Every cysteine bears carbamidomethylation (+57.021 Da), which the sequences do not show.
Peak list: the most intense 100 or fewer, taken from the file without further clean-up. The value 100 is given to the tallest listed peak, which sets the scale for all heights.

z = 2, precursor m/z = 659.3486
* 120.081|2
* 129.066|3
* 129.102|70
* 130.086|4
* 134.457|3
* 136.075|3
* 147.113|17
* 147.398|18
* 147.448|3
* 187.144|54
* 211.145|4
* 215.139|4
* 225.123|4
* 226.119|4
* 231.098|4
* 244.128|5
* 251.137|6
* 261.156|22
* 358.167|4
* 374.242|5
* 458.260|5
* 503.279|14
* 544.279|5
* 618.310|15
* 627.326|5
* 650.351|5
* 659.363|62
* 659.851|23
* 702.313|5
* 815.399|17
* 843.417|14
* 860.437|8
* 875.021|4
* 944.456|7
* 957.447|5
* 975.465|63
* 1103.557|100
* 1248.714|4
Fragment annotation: 147.113 (y1 +K), 261.156 (y2 +N), 374.242 (y3 +L), 503.279 (y4 +E), 618.310 (y5 +D), 860.437 (y7 +EI), 975.465 (y8 +D), 1103.557 (y9 +K), 215.139 (b2 +TL), 458.260 (b4 +KD), 944.456 (b8), 129.102 (y1-H2O), 130.086 (y1-NH3), 244.128 (y2-NH3), 843.417 (y7-NH3), 957.447 (y8-H2O), 187.144 (a2), 650.351 (parent-H2O(2+))
Potential peptides:
  TLKDEIDELNK (99%)
Mods: none; Theoretical neutral mass: 1316.6824 Da; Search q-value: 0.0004; Peptide ends: one end was not made by the enzyme; Order not fixed by the main ion series: T1-L2, E5-I6

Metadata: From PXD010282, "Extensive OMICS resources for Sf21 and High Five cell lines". The study covers Spodoptera frugiperda and Trichoplusia ni. Experimental condition: strain: High Five; material: cells; extract: tryptic peptides, high pH reversed-phase prefractionated; method: MaxQuant Andromeda peak list, HCD FTMS. Proteins were digested with trypsin. Multiply charged fragments may be listed at their singly charged m/z, since the data were charge-deconvoluted.